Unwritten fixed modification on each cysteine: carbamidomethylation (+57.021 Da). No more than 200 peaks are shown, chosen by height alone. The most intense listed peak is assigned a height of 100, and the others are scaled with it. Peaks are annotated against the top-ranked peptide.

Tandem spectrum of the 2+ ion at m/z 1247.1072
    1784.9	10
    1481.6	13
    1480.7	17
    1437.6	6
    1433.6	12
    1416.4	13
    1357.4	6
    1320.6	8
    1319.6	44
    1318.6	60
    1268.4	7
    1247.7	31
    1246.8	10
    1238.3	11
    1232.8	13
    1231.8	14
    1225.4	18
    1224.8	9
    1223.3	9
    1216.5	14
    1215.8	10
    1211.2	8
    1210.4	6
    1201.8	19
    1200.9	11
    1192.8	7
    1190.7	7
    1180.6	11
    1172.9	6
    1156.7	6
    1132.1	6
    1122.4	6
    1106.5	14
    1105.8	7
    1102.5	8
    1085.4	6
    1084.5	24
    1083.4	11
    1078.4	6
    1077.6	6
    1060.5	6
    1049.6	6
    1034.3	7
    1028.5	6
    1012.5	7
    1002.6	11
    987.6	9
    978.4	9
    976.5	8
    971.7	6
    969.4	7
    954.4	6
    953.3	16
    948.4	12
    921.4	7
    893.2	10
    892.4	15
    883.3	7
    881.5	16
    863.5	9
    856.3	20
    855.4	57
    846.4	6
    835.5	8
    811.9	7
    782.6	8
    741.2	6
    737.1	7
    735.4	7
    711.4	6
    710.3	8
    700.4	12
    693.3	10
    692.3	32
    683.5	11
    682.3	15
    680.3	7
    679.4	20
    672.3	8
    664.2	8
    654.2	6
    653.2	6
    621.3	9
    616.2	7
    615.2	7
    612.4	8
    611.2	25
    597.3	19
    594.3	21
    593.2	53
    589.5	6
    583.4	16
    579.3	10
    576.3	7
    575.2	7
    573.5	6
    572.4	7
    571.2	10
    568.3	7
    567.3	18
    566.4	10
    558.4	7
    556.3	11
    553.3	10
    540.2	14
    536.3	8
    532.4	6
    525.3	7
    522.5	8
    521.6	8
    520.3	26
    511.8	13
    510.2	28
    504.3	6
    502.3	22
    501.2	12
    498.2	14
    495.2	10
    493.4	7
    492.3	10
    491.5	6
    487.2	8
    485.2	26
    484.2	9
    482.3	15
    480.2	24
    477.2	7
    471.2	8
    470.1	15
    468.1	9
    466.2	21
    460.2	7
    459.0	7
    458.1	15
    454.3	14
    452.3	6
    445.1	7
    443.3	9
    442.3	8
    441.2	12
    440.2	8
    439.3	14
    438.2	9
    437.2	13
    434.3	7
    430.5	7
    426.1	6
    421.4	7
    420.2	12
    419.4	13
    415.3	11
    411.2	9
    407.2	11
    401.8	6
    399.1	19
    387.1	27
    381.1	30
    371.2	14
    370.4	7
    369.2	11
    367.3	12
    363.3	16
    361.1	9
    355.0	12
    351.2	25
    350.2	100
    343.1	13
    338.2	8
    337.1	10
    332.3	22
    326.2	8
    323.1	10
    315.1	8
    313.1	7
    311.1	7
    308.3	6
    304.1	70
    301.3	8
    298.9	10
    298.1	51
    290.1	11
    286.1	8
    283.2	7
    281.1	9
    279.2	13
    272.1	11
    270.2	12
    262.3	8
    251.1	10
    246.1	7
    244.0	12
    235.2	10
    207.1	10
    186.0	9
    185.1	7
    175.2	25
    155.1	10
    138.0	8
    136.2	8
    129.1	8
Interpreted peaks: y1 = 175.2, y2 = 304.1, y4 = 566.4, y5 = 679.4, y7 = 921.4, y8 = 1084.5, y10 = 1318.6, y11 = 1433.6, y15++ = 892.4, b3 = 350.2, b4 = 510.2, b5 = 611.2, b6 = 710.3, b10 = 1060.5, y2-H2O = 286.1, b5-H2O = 593.2, b6-H2O = 692.3, a2 = 185.1, a4 = 482.3, a6 = 682.3, precursor-H2O++ = 1238.3, Y immonium = 136.2, b3 isotope = 351.2, b5-H2O isotope = 594.3, b5 isotope = 612.4, y5 isotope = 680.3, b6-H2O isotope = 693.3, y8 isotope = 1085.4, y10 isotope = 1319.6
Best candidate: VIHCTVPPGVDSFYLEIFDER
How sure: very strong
Modified residues: only the fixed ones | Monoisotopic mass: 2492.2046 Da | Precursor error: -1.9 ppm | Backbone bonds with an ion: 12 of 20 | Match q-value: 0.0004 | From protein: Toll-interacting protein (TOLLIP, Q9H0E2) | Residues whose order the peaks leave open: V1-H3, P7-V10, S12-F13, L15-E16, F18-D19

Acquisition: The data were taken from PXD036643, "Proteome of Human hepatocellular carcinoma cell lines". The sample derives from Homo sapiens. Recorded for this sample: run type: fraction series; strain: HCCLM3; material: cultured cells; health: hepatocellular carcinoma; medium: DMEM with 10% fetal bovine serum; extract: whole-cell lysate tryptic peptides, high-pH reversed-phase fractionated; fraction: 6. For digestion, trypsin was used. How were the spectra acquired? On Q Exactive HF, using HCD. MS2 resolution: low (0.5 m/z tolerance).